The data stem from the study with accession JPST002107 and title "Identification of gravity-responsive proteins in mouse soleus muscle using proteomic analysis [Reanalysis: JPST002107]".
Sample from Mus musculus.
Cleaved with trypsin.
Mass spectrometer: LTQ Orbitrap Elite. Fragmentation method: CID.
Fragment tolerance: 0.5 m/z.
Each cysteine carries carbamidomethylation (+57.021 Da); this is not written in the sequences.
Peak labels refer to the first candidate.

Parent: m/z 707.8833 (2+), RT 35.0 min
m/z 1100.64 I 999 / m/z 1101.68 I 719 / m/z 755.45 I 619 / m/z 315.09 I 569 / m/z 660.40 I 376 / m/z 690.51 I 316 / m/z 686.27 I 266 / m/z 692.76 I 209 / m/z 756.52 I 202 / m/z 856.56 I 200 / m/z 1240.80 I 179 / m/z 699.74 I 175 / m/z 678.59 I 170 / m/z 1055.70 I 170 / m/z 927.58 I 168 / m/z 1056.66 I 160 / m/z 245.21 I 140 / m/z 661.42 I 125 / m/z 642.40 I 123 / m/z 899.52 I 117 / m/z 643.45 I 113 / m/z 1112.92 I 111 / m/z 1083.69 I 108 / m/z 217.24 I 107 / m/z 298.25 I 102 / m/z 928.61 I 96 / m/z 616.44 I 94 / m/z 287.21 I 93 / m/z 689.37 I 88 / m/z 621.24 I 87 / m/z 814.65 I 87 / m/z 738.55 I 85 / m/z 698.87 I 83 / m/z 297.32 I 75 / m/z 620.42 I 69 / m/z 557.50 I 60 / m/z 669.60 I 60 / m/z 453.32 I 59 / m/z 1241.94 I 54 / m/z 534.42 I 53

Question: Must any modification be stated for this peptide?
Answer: The answer is no.

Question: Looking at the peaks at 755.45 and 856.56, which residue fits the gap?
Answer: The residue matching the gap of 101.11 is threonine (T), residue mass 101.05.

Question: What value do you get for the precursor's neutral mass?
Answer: Using (m/z − 1.00728) × 2, the mass is 1413.752 Da.

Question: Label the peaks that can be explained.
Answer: y7 755.45 | y8 856.56 | y10 1100.64 | b3 315.09 | b6 660.40 | b9 927.58 | b10 1055.70 | b12 1240.80 | y7-NH3 738.55 | y10-NH3 1083.69 | b3-H2O 297.32 | b3-NH3 298.25 | b6-H2O 642.40 | a3 287.21 | parent-H2O²⁺ 698.87 | b6+i 661.42 | y7+i 756.52 | b9+i 928.61 | y10+i 1101.68 | b12+i 1241.94

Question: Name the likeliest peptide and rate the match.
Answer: SARPFTPGLQGQR [99%]

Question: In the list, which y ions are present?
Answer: y7, y8 and y10.